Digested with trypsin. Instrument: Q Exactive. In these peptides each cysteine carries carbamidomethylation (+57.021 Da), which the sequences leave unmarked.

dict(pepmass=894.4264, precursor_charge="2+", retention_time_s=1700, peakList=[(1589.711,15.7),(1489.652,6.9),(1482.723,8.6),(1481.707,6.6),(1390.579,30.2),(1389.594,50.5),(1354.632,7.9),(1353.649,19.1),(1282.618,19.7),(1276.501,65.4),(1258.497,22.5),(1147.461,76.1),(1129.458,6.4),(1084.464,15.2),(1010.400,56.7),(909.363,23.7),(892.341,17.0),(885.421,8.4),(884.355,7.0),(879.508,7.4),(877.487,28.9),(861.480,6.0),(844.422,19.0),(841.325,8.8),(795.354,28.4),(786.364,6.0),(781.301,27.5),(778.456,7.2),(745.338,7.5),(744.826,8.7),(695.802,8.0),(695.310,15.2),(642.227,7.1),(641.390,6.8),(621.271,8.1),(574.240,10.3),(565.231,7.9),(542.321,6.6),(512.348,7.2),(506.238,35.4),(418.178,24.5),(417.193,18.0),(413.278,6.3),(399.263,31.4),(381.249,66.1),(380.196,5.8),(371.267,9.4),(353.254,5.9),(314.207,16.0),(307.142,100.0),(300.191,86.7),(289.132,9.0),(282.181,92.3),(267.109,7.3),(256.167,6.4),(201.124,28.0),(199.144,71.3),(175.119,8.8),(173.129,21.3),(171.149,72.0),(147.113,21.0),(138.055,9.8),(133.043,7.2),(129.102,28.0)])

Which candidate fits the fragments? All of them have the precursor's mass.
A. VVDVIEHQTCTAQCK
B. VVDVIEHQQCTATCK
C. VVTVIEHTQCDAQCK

The answer is C.

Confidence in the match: very strong, 99%
Marked peaks:
| m/z | ion |
|---|---|
| 307.142 | y2+ |
| 282.181 | b3-H2O+ |
| 300.191 | b3+ |
| 1147.461 | y9+ |
| 171.149 | a2+ |
| 199.144 | b2+ |
| 381.249 | b4-H2O+ |
| 1276.501 | y10+ |
| 1010.400 | y8+ |
| 1389.594 | y11+ |
| 506.238 | y4+ |
| 399.263 | b4+ |
| 795.354 | y13++ |
| 129.102 | y1-H2O+ |
| 201.124 | internal-VT |
| 781.301 | y6+ |
| 418.178 | y3-NH3+ |
| 909.363 | y7+ |
| 1258.497 | y10-H2O+ |
| 173.129 | internal-VT-CO |
| 147.113 | y1+ |
| 1282.618 | b11+ |
| 1353.649 | b12+ |
| 417.193 | y3-H2O+ |
| 892.341 | y7-NH3+ |
| 314.207 | internal-TVI |
| 1589.711 | y13+ |
| 695.310 | y11++ |
| 574.240 | y9++ |
| 371.267 | a4+ |
| 289.132 | y2-H2O+ |
| 744.826 | y12++ |
| 885.421 | precursor-H2O++ |
| 621.271 | y5+ |
| 565.231 | y9-H2O++ |
| 879.508 | b8+ |
| 267.109 | internal-EH |
| 133.043 | Imm-C(cam) |
| 512.348 | b5+ |
| 778.456 | b7+ |
| 641.390 | b6+ |
| 1481.707 | b13+ |
| 1129.458 | y9-H2O+ |
| 413.278 | internal-VTVI |
| 786.364 | y13-H2O++ |
| 861.480 | b8-H2O+ |
| 380.196 | internal-IEH |